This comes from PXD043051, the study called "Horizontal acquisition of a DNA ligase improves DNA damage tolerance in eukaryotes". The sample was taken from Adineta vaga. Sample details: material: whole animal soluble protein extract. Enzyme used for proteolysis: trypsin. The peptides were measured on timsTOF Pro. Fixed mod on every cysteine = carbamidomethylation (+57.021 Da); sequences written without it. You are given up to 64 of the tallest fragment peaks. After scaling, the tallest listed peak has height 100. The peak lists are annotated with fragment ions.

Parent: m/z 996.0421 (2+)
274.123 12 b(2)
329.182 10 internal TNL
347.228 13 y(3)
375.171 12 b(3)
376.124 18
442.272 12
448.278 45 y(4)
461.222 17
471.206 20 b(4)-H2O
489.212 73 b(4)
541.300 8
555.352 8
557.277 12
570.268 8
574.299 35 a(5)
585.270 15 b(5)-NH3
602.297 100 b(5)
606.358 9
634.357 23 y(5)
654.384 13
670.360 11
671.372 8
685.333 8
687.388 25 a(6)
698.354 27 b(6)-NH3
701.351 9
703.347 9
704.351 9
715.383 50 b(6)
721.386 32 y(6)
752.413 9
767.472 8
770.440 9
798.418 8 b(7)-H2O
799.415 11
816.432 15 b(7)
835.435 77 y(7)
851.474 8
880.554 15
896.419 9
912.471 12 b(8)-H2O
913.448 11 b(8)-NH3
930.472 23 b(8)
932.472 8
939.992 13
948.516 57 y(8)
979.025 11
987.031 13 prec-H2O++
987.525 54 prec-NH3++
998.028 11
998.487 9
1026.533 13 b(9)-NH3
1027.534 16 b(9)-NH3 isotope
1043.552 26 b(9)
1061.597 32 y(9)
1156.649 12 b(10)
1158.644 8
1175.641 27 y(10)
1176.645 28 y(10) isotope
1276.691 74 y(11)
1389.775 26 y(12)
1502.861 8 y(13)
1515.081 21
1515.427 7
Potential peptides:
#1 ICTNLLTNLINSWTVTK (0.99)
Formula: C88H147N23O27S
Precursor error: +7.0 ppm
Cleavages seen: 13 of 16
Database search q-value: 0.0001
Stretches of unproven order: I1-C2, V15-K17